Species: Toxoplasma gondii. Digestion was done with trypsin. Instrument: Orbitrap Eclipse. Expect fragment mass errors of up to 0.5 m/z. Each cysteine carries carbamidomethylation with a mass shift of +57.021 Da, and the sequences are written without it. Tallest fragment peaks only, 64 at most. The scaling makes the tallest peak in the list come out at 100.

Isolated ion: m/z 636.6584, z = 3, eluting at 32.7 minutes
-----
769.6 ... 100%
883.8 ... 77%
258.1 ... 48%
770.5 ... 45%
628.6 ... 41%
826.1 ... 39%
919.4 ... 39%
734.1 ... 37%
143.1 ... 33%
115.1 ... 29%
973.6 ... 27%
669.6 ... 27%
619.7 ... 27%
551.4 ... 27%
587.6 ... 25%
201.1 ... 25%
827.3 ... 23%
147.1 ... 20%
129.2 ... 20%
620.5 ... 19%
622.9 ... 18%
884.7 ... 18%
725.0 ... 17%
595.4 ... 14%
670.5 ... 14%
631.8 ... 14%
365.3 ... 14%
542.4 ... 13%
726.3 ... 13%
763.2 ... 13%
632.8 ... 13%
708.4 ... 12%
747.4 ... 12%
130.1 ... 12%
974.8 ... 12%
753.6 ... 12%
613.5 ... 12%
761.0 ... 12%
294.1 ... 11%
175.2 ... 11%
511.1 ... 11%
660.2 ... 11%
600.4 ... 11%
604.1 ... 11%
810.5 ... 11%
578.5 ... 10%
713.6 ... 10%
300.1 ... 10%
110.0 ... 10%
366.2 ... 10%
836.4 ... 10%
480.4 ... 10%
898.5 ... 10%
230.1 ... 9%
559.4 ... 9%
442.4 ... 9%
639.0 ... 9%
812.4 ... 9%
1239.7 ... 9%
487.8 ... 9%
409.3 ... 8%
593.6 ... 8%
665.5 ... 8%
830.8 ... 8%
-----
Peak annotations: {"y1": 147.1, "y2": 294.1, "y3": 365.3, "y4": 480.4, "y5": 595.4, "y6": 708.4, "y7": 836.4, "y8": 973.6, "y8^2+": 487.8, "y10^2+": 619.7, "y11^2+": 669.6, "y12^2+": 734.1, "y13^2+": 769.6, "y14^2+": 826.1, "y15^2+": 883.8, "y16^2+": 919.4, "b2": 143.1, "b3": 258.1, "y1-18": 129.2, "y9-18^2+": 542.4, "y12-18^2+": 725.0, "a2": 115.1, "a3": 230.1, "y9^2+ or y14^3+": 551.4, "Imm-H": 110.0}
Best match: AADLAEVHQHKIDDAFK [99%]
Modified residues: none
Formula: C84H130N24O27
Monoisotopic mass: 1906.9537 Da
Bonds covered: 15 of 16
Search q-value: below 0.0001
Precursor neutral mass: 1906.953 Da